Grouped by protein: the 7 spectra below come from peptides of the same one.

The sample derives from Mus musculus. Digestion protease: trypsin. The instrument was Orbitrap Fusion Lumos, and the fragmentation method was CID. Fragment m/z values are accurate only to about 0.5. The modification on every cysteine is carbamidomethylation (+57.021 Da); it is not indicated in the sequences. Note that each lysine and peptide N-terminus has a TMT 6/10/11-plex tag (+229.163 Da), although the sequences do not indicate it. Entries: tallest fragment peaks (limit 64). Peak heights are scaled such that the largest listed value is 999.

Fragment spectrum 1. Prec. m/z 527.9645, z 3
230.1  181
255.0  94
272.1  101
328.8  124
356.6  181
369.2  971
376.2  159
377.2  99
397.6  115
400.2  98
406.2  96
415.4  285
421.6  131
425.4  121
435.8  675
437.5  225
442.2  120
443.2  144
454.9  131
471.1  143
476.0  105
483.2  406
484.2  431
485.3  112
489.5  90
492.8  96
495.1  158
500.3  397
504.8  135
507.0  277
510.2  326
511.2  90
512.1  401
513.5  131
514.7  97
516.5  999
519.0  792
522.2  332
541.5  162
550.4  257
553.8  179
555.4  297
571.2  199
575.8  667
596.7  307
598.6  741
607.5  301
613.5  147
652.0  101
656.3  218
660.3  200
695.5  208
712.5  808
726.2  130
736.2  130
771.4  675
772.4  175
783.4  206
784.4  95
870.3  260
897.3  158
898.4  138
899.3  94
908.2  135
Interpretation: LVLTDVNDNPPR
Assignment confidence: 99%
Peak annotations:
230.1  181 ?
255.0  94 ?
272.1  101 y2
328.8  124 ?
356.6  181 y6++
369.2  971 y3
376.2  159 ?
377.2  99 ?
397.6  115 ?
400.2  98 ?
406.2  96 y7++
415.4  285 ?
421.6  131 ?
425.4  121 ?
435.8  675 b6++
437.5  225 ?
442.2  120 b2
443.2  144 ?
454.9  131 ?
471.1  143 ?
476.0  105 ?
483.2  406 y4
484.2  431 ?
485.3  112 ?
489.5  90 ?
492.8  96 b7++
495.1  158 ?
500.3  397 ?
504.8  135 ?
507.0  277 ?
510.2  326 ?
511.2  90 ?
512.1  401 ?
513.5  131 ?
514.7  97 ?
516.5  999 ?
519.0  792 ?
522.2  332 parent-H2O+++
541.5  162 ?
550.4  257 b8++
553.8  179 ?
555.4  297 b3
571.2  199 ?
575.8  667 ?
596.7  307 ?
598.6  741 ?
607.5  301 b9++
613.5  147 ?
652.0  101 ?
656.3  218 b4
660.3  200 ?
695.5  208 ?
712.5  808 ?
726.2  130 ?
736.2  130 ?
771.4  675 b5
772.4  175 b5 M+1
783.4  206 ?
784.4  95 ?
870.3  260 b6
897.3  158 ?
898.4  138 ?
899.3  94 ?
908.2  135 ?

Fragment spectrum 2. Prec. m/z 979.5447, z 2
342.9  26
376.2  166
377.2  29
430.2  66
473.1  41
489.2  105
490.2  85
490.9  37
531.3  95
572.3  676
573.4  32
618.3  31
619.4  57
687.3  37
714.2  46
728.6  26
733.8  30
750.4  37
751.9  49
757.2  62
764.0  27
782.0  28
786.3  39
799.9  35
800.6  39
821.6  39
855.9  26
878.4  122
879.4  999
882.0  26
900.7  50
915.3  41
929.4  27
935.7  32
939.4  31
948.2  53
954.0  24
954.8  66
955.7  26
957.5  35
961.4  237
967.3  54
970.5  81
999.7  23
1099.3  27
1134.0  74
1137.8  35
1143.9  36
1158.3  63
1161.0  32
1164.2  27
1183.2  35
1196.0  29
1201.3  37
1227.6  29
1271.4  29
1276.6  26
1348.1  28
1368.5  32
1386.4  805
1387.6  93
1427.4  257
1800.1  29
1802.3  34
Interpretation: SLTPEGSQELDPVK
Assignment confidence: 99%
Peak annotations:
342.9  26 ?
376.2  166 y1
377.2  29 y1 M+1
430.2  66 b2
473.1  41 ?
489.2  105 ?
490.2  85 ?
490.9  37 ?
531.3  95 b3
572.3  676 y3
573.4  32 y3 M+1
618.3  31 ?
619.4  57 ?
687.3  37 y4
714.2  46 ?
728.6  26 ?
733.8  30 ?
750.4  37 ?
751.9  49 ?
757.2  62 b5
764.0  27 ?
782.0  28 ?
786.3  39 a6
799.9  35 ?
800.6  39 ?
821.6  39 ?
855.9  26 ?
878.4  122 ?
879.4  999 ?
882.0  26 ?
900.7  50 ?
915.3  41 ?
929.4  27 y6
935.7  32 ?
939.4  31 ?
948.2  53 ?
954.0  24 ?
954.8  66 ?
955.7  26 ?
957.5  35 ?
961.4  237 ?
967.3  54 ?
970.5  81 parent-H2O++
999.7  23 ?
1099.3  27 ?
1134.0  74 ?
1137.8  35 ?
1143.9  36 ?
1158.3  63 b9
1161.0  32 ?
1164.2  27 ?
1183.2  35 ?
1196.0  29 ?
1201.3  37 ?
1227.6  29 ?
1271.4  29 b10
1276.6  26 ?
1348.1  28 ?
1368.5  32 b11-H2O
1386.4  805 b11
1387.6  93 ?
1427.4  257 y11
1800.1  29 ?
1802.3  34 ?

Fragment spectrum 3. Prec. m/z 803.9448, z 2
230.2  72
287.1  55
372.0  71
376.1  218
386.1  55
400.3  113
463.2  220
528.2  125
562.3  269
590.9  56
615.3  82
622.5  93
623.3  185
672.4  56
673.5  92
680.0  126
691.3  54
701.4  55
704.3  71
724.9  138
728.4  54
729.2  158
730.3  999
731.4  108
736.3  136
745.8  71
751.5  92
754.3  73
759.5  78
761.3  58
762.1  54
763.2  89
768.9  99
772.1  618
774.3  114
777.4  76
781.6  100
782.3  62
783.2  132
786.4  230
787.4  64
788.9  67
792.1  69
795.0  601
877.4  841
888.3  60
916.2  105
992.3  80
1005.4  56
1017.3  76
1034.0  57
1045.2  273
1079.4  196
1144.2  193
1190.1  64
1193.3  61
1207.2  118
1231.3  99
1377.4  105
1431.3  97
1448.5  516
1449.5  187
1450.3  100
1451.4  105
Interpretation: GLQSDWEVSK
Assignment confidence: 99%
Peak annotations:
230.2  72 ?
287.1  55 b1
372.0  71 a2
376.1  218 y1
386.1  55 ?
400.3  113 b2
463.2  220 y2
528.2  125 b3
562.3  269 y3
590.9  56 ?
615.3  82 b4
622.5  93 ?
623.3  185 ?
672.4  56 ?
673.5  92 ?
680.0  126 ?
691.3  54 y4
701.4  55 ?
704.3  71 ?
724.9  138 ?
728.4  54 ?
729.2  158 ?
730.3  999 b5
731.4  108 b5 M+1
736.3  136 ?
745.8  71 ?
751.5  92 ?
754.3  73 ?
759.5  78 ?
761.3  58 ?
762.1  54 ?
763.2  89 ?
768.9  99 ?
772.1  618 ?
774.3  114 ?
777.4  76 ?
781.6  100 ?
782.3  62 ?
783.2  132 ?
786.4  230 ?
787.4  64 ?
788.9  67 ?
792.1  69 ?
795.0  601 parent-H2O++
877.4  841 y5
888.3  60 a6
916.2  105 b6
992.3  80 y6
1005.4  56 ?
1017.3  76 a7
1034.0  57 ?
1045.2  273 b7
1079.4  196 y7
1144.2  193 b8
1190.1  64 ?
1193.3  61 ?
1207.2  118 ?
1231.3  99 b9
1377.4  105 ?
1431.3  97 ?
1448.5  516 ?
1449.5  187 ?
1450.3  100 ?
1451.4  105 ?

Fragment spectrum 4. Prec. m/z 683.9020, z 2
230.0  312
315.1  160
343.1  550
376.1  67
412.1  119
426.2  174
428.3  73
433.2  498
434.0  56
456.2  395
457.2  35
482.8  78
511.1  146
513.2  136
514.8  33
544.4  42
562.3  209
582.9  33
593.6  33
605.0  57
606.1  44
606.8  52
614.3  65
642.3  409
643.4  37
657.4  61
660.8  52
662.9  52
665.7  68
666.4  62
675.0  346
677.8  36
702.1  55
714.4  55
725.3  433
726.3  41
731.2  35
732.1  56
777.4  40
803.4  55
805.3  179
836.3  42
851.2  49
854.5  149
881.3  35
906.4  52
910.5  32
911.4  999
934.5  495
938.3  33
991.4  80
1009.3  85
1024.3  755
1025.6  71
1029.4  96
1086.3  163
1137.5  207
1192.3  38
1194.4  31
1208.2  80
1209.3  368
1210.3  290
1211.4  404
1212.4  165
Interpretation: LIGEYEGK
Assignment confidence: 99%
Peak annotations:
230.0  312 ?
315.1  160 a1
343.1  550 b1
376.1  67 y1
412.1  119 ?
426.2  174 ?
428.3  73 a2
433.2  498 y2
434.0  56 y2 M+1
456.2  395 b2
457.2  35 b2 M+1
482.8  78 ?
511.1  146 ?
513.2  136 b3 or y7++
514.8  33 ?
544.4  42 ?
562.3  209 y3
582.9  33 ?
593.6  33 ?
605.0  57 ?
606.1  44 ?
606.8  52 ?
614.3  65 a4
642.3  409 b4
643.4  37 b4 M+1
657.4  61 ?
660.8  52 ?
662.9  52 ?
665.7  68 ?
666.4  62 ?
675.0  346 parent-H2O++
677.8  36 ?
702.1  55 ?
714.4  55 ?
725.3  433 y4
726.3  41 y4 M+1
731.2  35 ?
732.1  56 ?
777.4  40 a5
803.4  55 ?
805.3  179 b5
836.3  42 y5-H2O
851.2  49 ?
854.5  149 y5
881.3  35 ?
906.4  52 a6
910.5  32 ?
911.4  999 y6
934.5  495 b6
938.3  33 ?
991.4  80 b7
1009.3  85 ?
1024.3  755 y7
1025.6  71 ?
1029.4  96 ?
1086.3  163 ?
1137.5  207 ?
1192.3  38 ?
1194.4  31 ?
1208.2  80 ?
1209.3  368 ?
1210.3  290 ?
1211.4  404 ?
1212.4  165 ?

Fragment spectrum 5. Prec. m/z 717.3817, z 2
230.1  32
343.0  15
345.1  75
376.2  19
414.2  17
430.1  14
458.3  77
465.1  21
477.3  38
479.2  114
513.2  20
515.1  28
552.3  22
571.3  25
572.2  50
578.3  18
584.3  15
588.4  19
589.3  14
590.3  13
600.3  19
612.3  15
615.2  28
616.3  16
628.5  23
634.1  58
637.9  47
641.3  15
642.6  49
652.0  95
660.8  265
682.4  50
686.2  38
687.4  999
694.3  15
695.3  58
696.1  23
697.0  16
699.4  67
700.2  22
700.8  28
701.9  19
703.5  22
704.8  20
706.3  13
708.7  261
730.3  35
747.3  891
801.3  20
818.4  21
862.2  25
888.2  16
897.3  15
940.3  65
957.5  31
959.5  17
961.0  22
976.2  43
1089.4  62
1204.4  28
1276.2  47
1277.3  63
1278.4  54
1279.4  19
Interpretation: DINDNRPTFL
Assignment confidence: 99%
Peak annotations:
230.1  32 ?
343.0  15 ?
345.1  75 b1
376.2  19 ?
414.2  17 ?
430.1  14 ?
458.3  77 b2
465.1  21 ?
477.3  38 y4
479.2  114 b6++
513.2  20 ?
515.1  28 ?
552.3  22 ?
571.3  25 ?
572.2  50 b3
578.3  18 ?
584.3  15 ?
588.4  19 ?
589.3  14 ?
590.3  13 ?
600.3  19 ?
612.3  15 ?
615.2  28 y5-H2O
616.3  16 ?
628.5  23 ?
634.1  58 ?
637.9  47 ?
641.3  15 ?
642.6  49 ?
652.0  95 b9++
660.8  265 ?
682.4  50 ?
686.2  38 ?
687.4  999 b4
694.3  15 ?
695.3  58 ?
696.1  23 ?
697.0  16 ?
699.4  67 ?
700.2  22 ?
700.8  28 ?
701.9  19 ?
703.5  22 ?
704.8  20 ?
706.3  13 ?
708.7  261 ?
730.3  35 y6-NH3
747.3  891 y6
801.3  20 b5
818.4  21 ?
862.2  25 ?
888.2  16 ?
897.3  15 ?
940.3  65 b6-NH3
957.5  31 b6
959.5  17 ?
961.0  22 ?
976.2  43 ?
1089.4  62 ?
1204.4  28 ?
1276.2  47 ?
1277.3  63 ?
1278.4  54 ?
1279.4  19 ?

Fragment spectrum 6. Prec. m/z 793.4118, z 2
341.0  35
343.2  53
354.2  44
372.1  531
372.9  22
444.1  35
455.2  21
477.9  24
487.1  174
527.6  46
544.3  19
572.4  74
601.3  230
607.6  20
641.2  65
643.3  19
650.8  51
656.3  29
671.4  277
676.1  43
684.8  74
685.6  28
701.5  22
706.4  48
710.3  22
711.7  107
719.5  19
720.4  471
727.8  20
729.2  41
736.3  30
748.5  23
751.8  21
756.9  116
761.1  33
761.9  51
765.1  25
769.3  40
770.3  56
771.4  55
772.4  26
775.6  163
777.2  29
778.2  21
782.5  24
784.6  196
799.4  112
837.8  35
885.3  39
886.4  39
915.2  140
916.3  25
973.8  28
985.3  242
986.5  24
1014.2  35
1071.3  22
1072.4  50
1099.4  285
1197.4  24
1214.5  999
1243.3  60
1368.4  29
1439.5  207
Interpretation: ITQVQWNDPGAQ
Assignment confidence: 99%
Peak annotations:
341.0  35 ?
343.2  53 b1
354.2  44 y4-H2O
372.1  531 y4
372.9  22 y4 M+1
444.1  35 b2
455.2  21 ?
477.9  24 ?
487.1  174 y5
527.6  46 ?
544.3  19 a3
572.4  74 b3
601.3  230 y6
607.6  20 ?
641.2  65 ?
643.3  19 a4
650.8  51 ?
656.3  29 ?
671.4  277 b4
676.1  43 ?
684.8  74 ?
685.6  28 ?
701.5  22 ?
706.4  48 ?
710.3  22 ?
711.7  107 ?
719.5  19 ?
720.4  471 ?
727.8  20 ?
729.2  41 ?
736.3  30 ?
748.5  23 ?
751.8  21 ?
756.9  116 ?
761.1  33 ?
761.9  51 ?
765.1  25 ?
769.3  40 y7-H2O
770.3  56 y7-NH3
771.4  55 ?
772.4  26 ?
775.6  163 ?
777.2  29 ?
778.2  21 ?
782.5  24 b5-NH3
784.6  196 parent-H2O++
799.4  112 b5
837.8  35 ?
885.3  39 ?
886.4  39 ?
915.2  140 y8
916.3  25 y8 M+1
973.8  28 ?
985.3  242 b6
986.5  24 b6 M+1
1014.2  35 ?
1071.3  22 ?
1072.4  50 ?
1099.4  285 b7
1197.4  24 b8-NH3
1214.5  999 b8
1243.3  60 y11
1368.4  29 ?
1439.5  207 b11

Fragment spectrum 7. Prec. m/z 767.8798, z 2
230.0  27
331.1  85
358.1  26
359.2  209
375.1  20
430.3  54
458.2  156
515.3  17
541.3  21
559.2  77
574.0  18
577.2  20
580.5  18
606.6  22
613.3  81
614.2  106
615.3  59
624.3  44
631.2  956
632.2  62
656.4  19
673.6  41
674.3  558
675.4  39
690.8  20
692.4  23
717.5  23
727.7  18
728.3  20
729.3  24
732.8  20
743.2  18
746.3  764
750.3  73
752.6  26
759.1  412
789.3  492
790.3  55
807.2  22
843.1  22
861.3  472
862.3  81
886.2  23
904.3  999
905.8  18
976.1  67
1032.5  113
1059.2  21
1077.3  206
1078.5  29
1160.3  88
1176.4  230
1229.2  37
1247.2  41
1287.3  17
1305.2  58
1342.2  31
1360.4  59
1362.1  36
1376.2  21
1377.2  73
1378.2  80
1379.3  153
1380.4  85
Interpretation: EVTDDDQQSLR
Assignment confidence: 99%
Peak annotations:
230.0  27 ?
331.1  85 a1
358.1  26 y3-NH3
359.2  209 b1
375.1  20 y3
430.3  54 a2
458.2  156 b2
515.3  17 ?
541.3  21 b3-H2O
559.2  77 b3
574.0  18 ?
577.2  20 ?
580.5  18 ?
606.6  22 ?
613.3  81 y5-H2O
614.2  106 y5-NH3
615.3  59 ?
624.3  44 ?
631.2  956 y5
632.2  62 y5 M+1
656.4  19 ?
673.6  41 ?
674.3  558 b4
675.4  39 b4 M+1
690.8  20 ?
692.4  23 ?
717.5  23 ?
727.7  18 ?
728.3  20 y6-H2O
729.3  24 y6-NH3
732.8  20 ?
743.2  18 ?
746.3  764 y6
750.3  73 ?
752.6  26 ?
759.1  412 parent-H2O++
789.3  492 b5
790.3  55 b5 M+1
807.2  22 ?
843.1  22 ?
861.3  472 y7
862.3  81 y7 M+1
886.2  23 ?
904.3  999 b6
905.8  18 ?
976.1  67 ?
1032.5  113 b7
1059.2  21 ?
1077.3  206 y9
1078.5  29 ?
1160.3  88 b8
1176.4  230 y10
1229.2  37 ?
1247.2  41 ?
1287.3  17 ?
1305.2  58 ?
1342.2  31 ?
1360.4  59 ?
1362.1  36 ?
1376.2  21 ?
1377.2  73 ?
1378.2  80 ?
1379.3  153 ?
1380.4  85 ?

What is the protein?
Cadherin-17 (Cdh17, Q9R100).

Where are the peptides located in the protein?
DINDNRPTFL (117-126), SLTPEGSQELDPVK (189-202), ITQVQWNDPGAQ (258-269), LIGEYEGK (394-401), LVLTDVNDNPPR (654-665), EVTDDDQQSLR (688-698), GLQSDWEVSK (710-719).

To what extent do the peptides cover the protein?
The peptides cover 77 of the 827 residues, i.e. 9%.